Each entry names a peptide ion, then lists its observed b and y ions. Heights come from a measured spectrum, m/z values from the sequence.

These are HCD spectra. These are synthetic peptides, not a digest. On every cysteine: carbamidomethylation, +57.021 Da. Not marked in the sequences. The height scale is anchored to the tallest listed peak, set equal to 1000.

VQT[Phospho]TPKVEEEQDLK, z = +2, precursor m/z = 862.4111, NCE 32
147.113|240 y1
228.134|350 b2
260.197|600 y2
375.224|110 y3
409.148|70 b3
503.282|90 y4
510.196|40 b4
607.817|260 y10++
632.325|110 y5
658.341|180 y11++
675.303|60 b11++
732.816|50 b12++
761.368|90 y6
890.410|190 y7
989.479|210 y8
1117.573|90 y9
1214.626|1000 y10
1315.674|180 y11
1464.625|70 b12

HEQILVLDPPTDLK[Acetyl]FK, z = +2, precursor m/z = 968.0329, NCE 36
147.113|40 y1
267.109|450 b2
294.181|100 y2
395.167|350 b3
464.287|200 y3
508.251|320 b4
577.371|150 y4
621.336|220 b5
622.338|70 b11++
692.398|100 y5
720.404|180 b6
793.445|60 y6
833.488|60 b7
890.498|110 y7
948.515|150 b8
987.551|1000 y8
1102.578|30 y9
1314.730|30 y11

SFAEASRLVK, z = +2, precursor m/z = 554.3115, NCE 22
147.113|680 y1
235.108|700 b2
246.181|180 y2
306.145|300 b3
359.265|60 y3
375.182|150 b7++
401.743|100 y7++
431.725|270 b8++
435.187|170 b4
437.261|840 y8++
481.259|180 b9++
506.225|60 b5
510.795|160 y9++
602.398|240 y5
673.436|490 y6
749.358|120 b7
802.478|320 y7
862.442|370 b8
873.515|940 y8
961.510|1000 b9

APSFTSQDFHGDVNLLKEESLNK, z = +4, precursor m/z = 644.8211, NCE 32
147.113|400 y1
169.097|646 b2
256.129|231 b3
261.156|354 y2
374.240|62 y3
403.198|77 b4
424.230|277 y7++
461.272|246 y4
480.772|108 y8++
532.618|215 y14+++
537.314|62 y9++
581.641|338 y15+++
590.314|231 y5
619.983|62 y16+++
643.869|169 y11++
645.773|92 b12++
691.680|323 y18+++
695.307|77 b13++
719.357|1000 y6
725.362|954 y19+++
729.894|554 y13++
752.329|231 b14++
774.385|631 y20+++
798.423|569 y14++
803.396|877 y21+++
808.871|77 b15++
834.363|138 b8
835.747|92 y22+++
847.452|861 y7
865.413|62 b16++
871.957|215 y15++
929.460|277 b17++
960.536|261 y8
993.500|108 y17++
993.981|92 b18++
1037.016|354 y18++
1087.540|354 y19++
1187.663|62 y10
1204.590|46 y21++
1458.780|62 y13

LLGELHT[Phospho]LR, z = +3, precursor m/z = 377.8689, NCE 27
175.119|210 y1
227.175|150 b2
235.112|40 y3++
288.203|330 y2
303.642|350 y4++
360.184|430 y5++
413.239|210 b4
424.705|60 y6++
453.216|1000 y7++
469.217|100 y3
509.758|330 y8++
526.324|50 b5
606.276|200 y4
719.360|120 y5
905.424|80 y7

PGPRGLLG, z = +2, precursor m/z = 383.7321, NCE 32
155.081|130 b2
189.123|140 y2
289.674|180 b6++
346.216|50 b7++
408.235|40 b4
465.257|120 b5
515.330|30 y5
578.341|750 b6
612.383|370 y6
669.404|1000 y7
691.425|40 b7